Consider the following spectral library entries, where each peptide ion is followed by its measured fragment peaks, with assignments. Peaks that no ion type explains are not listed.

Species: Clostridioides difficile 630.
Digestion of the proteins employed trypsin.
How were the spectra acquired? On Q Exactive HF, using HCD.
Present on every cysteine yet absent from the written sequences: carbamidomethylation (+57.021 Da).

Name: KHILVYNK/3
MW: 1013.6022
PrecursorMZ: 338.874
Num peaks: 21
110.072 17 H immonium
129.103 85 y1-H2O
130.087 30 y1-NH3
136.076 69 Y immonium
147.113 40 y1
235.145 12 internal VY-CO
244.128 21 y2-NH3
249.135 100 b2-NH3
251.150 12 internal HI
261.157 60 y2
263.139 9 internal VY
266.161 26 b2
278.114 15 internal YN
361.234 16 b3-H2O
362.219 58 b3-NH3
379.246 36 b3
407.192 8 y3-NH3
424.220 61 y3
475.305 15 b4-NH3
492.333 14 b4
523.289 26 y4
Chance of being right: 99%

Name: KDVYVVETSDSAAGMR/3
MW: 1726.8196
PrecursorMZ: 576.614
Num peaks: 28
102.056 24 E immonium
136.076 23 Y immonium
175.120 29 y1
203.066 12 internal SD
229.118 15 internal VE
244.129 19 b2
263.141 16 internal VY
325.188 10 b3-H2O
343.198 28 b3
346.156 10 y3-NH3
362.208 9 internal VYV
363.181 48 y3
378.167 16 internal DVY
417.192 11 y4-NH3
434.219 94 y4
477.234 9 internal DVYV
505.256 52 y5
592.289 100 y6
605.331 85 b5
704.400 56 b6
707.314 68 y7
776.336 14 y8-H2O
794.348 63 y8
833.443 30 b7
877.384 9 y9-H2O
895.393 42 y9
1006.425 13 y10-H2O
1024.439 23 y10
Chance of being right: 99%

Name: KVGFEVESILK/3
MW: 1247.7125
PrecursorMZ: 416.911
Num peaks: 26
102.055 74 E immonium
120.081 65 F immonium
129.103 100 y1-H2O
130.087 44 y1-NH3
147.113 76 y1
173.129 36 internal SI-CO
183.113 30 internal SI-H2O
200.177 7 a2
201.124 33 internal SI
228.172 9 b2
260.198 78 y2
285.192 8 b3
312.156 34 internal ESI-H2O
330.166 26 internal ESI
373.281 9 y3
404.266 14 a4
432.263 48 b4
433.209 13 internal VGFE
460.312 76 y4
533.312 42 a5
543.294 11 b5-H2O
561.303 99 b5
571.346 42 y5-H2O
589.357 97 y5
660.371 12 b6
688.425 29 y6
Chance of being right: 99%

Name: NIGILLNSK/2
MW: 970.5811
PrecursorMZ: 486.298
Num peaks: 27
129.102 6 y1-H2O
130.086 3 y1-NH3
143.118 5 internal IG-CO
147.113 3 y1
171.113 6 internal IG
199.181 5 internal IL-CO
200.140 100 a2
211.108 4 b2-NH3
216.134 2 y2-H2O
227.175 5 internal IL
228.135 20 b2
234.145 7 y2
268.128 1 b3-NH3
284.197 20 internal IGI
285.156 8 b3
331.162 7 y3-NH3
341.219 3 internal LLN
348.188 21 y3
397.282 3 internal IGIL
444.246 4 y4-NH3
461.273 17 y4
511.325 1 b5
574.356 20 y5
687.438 3 y6
726.451 3 y7-H2O
727.440 4 y7-NH3
744.462 51 y7
Chance of being right: 99%

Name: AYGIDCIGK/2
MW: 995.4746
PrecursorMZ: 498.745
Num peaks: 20
129.103 16 y1-H2O
130.086 7 y1-NH3
136.076 100 Y immonium
143.118 14 internal GI-CO
147.113 11 y1
171.113 2 internal GI
186.124 2 y2-H2O
204.134 10 y2
207.113 61 a2
235.108 8 b2
276.064 7 internal DC
292.130 7 b3
317.219 6 y3
331.143 2 internal CIG
389.152 3 internal IDC
446.171 6 internal GIDC
477.251 10 y4
592.276 18 y5
705.357 3 y6
762.382 48 y7
Chance of being right: 99%